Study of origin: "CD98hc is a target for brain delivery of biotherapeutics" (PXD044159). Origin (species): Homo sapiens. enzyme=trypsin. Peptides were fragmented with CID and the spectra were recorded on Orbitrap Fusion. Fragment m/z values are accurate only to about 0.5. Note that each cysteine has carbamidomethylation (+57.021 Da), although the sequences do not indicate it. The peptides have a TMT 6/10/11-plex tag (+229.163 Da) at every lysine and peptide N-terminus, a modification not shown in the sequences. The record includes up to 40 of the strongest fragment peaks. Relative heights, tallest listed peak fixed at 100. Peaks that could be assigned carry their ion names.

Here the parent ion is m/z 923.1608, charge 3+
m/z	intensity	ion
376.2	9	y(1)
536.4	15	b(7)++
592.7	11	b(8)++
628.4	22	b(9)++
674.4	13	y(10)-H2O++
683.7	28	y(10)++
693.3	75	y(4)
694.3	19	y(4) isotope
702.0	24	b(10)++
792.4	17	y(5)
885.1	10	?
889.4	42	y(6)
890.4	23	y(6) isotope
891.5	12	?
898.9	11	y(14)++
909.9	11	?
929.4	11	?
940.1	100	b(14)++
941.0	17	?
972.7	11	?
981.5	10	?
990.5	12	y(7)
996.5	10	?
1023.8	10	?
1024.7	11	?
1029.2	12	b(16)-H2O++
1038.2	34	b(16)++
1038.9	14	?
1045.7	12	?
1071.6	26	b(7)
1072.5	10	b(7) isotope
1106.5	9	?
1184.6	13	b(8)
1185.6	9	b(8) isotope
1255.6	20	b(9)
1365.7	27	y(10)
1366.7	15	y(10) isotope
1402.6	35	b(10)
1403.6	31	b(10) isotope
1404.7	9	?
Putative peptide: WLDTQVVLAM[+15.9949]PYDTPVPGYK (0.99)
Calculated monoisotopic mass: 2766.4708 Da
Precursor error: -3.7 ppm
Cleavages seen: 10 of 19
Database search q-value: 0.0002
Source protein: Glycogen phosphorylase, brain form (PYGB, P11216)
Residues: 216-235
Organism: Homo sapiens
Residues whose order the peaks leave open: W1-V6, P11-D13, P17-Y19